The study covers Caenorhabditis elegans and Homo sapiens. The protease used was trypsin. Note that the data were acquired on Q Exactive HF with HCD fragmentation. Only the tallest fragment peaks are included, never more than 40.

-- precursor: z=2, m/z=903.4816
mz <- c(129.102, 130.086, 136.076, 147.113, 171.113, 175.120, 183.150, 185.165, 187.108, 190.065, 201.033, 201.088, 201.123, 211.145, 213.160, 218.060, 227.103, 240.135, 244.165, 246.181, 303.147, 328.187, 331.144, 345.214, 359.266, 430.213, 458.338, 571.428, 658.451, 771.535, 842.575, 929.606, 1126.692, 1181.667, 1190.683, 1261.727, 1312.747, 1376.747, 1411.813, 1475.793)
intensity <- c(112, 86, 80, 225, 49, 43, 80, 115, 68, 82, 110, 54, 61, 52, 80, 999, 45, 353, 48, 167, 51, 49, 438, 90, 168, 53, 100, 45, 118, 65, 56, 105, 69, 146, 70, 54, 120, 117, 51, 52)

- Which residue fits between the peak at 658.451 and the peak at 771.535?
  Between the peaks lies a gap of 113.084, matching leucine or isoleucine (L/I), for which the residue mass is 113.084.

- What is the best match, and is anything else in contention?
  #1 GC[Carbamidomethyl]IVDANM[Oxidation]SALSLVIVK 0.99

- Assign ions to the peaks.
    147.113 y1
  246.181 y2
  359.266 y3
  458.338 y4
  658.451 y6
  771.535 y7
  842.575 y8
  929.606 y9
  1190.683 y11
  1261.727 y12
  1376.747 y13
  218.060 b2
  331.144 b3
  430.213 b4
  129.102 y1-H2O
  130.086 y1-NH3
  1126.692 y11-CH4SO
  1312.747 y13-CH4SO
  1411.813 y14-CH4SO
  190.065 a2
  303.147 a3
  185.165 int IV-CO
  201.123 int LS
  213.160 int IV
  328.187 int IVD

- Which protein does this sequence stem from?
  Small ribosomal subunit protein eS6 (rps-6, Q9NEN6, Caenorhabditis elegans), residues 99 to 115.

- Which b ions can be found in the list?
  b2, b3 and b4.

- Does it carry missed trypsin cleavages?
  Missed sites: 0.